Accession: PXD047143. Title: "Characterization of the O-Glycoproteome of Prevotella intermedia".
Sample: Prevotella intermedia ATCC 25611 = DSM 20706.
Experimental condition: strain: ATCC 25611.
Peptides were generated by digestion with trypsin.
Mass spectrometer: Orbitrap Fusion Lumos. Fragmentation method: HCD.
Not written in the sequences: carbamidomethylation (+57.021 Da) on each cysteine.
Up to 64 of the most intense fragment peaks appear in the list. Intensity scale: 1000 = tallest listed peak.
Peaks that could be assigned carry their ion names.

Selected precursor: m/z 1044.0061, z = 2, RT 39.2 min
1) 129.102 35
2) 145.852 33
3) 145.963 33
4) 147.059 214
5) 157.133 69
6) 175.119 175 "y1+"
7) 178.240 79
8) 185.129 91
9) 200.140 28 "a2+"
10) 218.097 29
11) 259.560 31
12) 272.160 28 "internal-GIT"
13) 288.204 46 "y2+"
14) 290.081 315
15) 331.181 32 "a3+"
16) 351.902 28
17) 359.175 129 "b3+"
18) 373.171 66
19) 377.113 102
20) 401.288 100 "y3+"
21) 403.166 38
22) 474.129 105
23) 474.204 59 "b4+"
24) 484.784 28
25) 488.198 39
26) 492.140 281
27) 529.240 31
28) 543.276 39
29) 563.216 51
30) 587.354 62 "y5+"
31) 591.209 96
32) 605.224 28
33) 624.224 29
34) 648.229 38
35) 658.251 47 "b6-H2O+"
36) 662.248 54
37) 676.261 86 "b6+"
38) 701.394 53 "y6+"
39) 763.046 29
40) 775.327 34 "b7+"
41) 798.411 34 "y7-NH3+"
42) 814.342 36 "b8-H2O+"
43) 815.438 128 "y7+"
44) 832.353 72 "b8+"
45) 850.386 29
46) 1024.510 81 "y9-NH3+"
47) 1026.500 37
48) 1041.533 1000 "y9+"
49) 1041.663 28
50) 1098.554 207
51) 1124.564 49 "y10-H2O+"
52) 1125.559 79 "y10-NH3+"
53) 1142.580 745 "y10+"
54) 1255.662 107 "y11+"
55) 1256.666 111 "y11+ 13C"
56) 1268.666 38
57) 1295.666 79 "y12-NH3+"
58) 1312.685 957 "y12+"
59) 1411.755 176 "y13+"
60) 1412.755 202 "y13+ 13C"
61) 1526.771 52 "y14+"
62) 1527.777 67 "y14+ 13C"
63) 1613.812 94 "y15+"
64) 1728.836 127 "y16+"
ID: (carb)-AIMDSDVGITPENNGELIR (60%)
Observed mass: 2085.998 Da